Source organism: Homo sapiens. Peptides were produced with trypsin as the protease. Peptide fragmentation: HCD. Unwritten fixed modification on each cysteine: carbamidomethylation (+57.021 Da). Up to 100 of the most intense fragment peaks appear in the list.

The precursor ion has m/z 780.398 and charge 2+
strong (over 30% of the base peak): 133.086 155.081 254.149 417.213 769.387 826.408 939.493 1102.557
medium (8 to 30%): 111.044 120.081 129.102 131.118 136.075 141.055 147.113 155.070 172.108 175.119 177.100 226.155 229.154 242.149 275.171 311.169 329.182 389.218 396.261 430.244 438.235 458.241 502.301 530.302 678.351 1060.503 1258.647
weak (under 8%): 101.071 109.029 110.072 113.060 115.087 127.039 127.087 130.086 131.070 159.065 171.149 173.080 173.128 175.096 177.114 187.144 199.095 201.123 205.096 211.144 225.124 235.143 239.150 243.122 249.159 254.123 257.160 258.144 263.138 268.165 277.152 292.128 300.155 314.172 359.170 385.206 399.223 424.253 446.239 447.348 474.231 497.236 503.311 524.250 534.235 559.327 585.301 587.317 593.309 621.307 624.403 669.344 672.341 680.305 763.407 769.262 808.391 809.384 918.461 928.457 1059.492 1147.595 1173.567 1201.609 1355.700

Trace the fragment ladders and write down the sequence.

Precursor: m/z 780.398; charge: 2+; neutral mass: 1558.781 Da.

y ladder as read from the C-terminus, with water plus a proton (19.018) as the base:
y1 147.113: +128.095 = K
y2 275.171: +128.058 = Q
y3 438.235: +163.064 = Y
y4 585.301: +147.066 = F
y5 672.341: +87.040 = S
y6 769.387: +97.046 = P
y7 826.408: +57.021 = G
y8 939.493: +113.085 = L/I
y9 1102.557: +163.064 = Y
y(n) 1258.647: +156.090 = a gap (could be R, or G + V, in either order)
y(n) 1355.700: +97.053 = P
End of the y ladder to MH+: 204.09 = a gap (could be F + G, in either order)

b series, reading in from the N-terminus, initial value a proton (1.007):
b2 205.096: +204.089 = a gap (could be F + G, in either order)
b4 359.170: +154.074 = a gap (could be G + P, in either order)
b5 458.241: +99.071 = V
b6 621.307: +163.066 = Y

Given the precursor mass, the b ion at 359.170 and the y ion at 1258.647 break bonds that are 57.02 apart: G

These singly charged ions give only part of the sequence: <gap 204.089>PGVYLGPSFYQK. L stands for leucine or isoleucine, which have the same mass.

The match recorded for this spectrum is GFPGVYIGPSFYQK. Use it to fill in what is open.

GF accounts for the 204.089 gap (calc. 204.090).
Total: 1558.782 Da calculated, 1558.781 Da from the precursor.

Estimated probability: 99%
Peak labels: y7 (826.408); int PGV (254.149); y9 (1102.557); y8 (939.493); y6 (769.387); int PGVY (417.213); y1-H2O (129.102); F immonium (120.081); a2 (177.100); y12++ (678.351); y11 (1258.647); Y immonium (136.075); y3 (438.235); a5 (430.244); y1 (147.113); b5 (458.241); y2 (275.171); y4 (585.301); y2-NH3 (258.144); b4 (359.170); Q immonium (101.071); int PGVYIG (587.317); y12 (1355.700); int IGP (268.165); y2-H2O (257.160); a6 (593.309); y1-NH3 (130.086); b6 (621.307); y7-NH3 (809.384); y12-H2O++ (669.344); b2 (205.096); y7-H2O (808.391); y5 (672.341)